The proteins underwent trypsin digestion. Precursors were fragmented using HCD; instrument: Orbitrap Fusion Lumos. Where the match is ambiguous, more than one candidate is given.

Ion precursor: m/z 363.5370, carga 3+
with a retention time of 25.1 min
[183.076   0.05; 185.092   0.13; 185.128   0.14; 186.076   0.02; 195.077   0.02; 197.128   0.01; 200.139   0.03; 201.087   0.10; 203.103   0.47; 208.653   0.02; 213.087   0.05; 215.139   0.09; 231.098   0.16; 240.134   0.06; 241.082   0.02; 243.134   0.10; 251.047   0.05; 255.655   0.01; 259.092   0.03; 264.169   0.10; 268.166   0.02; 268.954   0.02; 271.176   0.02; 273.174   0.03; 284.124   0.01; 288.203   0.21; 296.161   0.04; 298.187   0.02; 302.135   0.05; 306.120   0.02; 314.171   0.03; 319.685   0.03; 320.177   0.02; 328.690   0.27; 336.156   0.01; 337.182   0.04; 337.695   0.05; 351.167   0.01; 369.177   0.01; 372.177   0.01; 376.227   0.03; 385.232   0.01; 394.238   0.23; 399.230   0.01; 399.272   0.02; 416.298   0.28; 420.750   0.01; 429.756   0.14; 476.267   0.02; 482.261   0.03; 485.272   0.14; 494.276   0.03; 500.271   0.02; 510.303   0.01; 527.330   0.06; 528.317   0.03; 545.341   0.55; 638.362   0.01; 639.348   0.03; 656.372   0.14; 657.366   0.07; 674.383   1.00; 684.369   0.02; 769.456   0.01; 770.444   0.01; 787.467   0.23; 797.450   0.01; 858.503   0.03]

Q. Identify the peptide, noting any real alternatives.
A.
  TEALEEKIR (confident)

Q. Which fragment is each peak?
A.
183.08	int EA-H2O
185.13	int AL
200.14	y3-NH3^2
201.09	int EA
203.10	a2
208.65	y3^2
213.09	b2-H2O
215.14	int LE-CO
231.10	b2
241.08	int EE-H2O
243.13	int LE
259.09	int EE
264.17	y4-H2O^2
271.18	y2-NH3
273.17	y4^2
284.12	b3-H2O
288.20	y2
296.16	int EAL-H2O
302.14	b3
314.17	int EAL
328.69	y5-H2O^2
337.70	y5^2
372.18	int LEE
385.23	y6-H2O^2
394.24	y6^2
399.27	y3-NH3
416.30	y3
420.75	y7-H2O^2
429.76	y7^2
485.27	y8-H2O^2
494.28	y8^2
500.27	int LEEK
527.33	y4-H2O
528.32	y4-NH3
545.34	y4
656.37	y5-H2O
674.38	y5
769.46	y6-H2O
770.44	y6-NH3
787.47	y6
858.50	y7

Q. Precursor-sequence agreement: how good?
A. m/z (calc) = 363.5364; error = +1.7 ppm.

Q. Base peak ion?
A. The ion y5 gives the peak at m/z 674.383; it corresponds to the last 5 residues (EEKIR), charge 1+.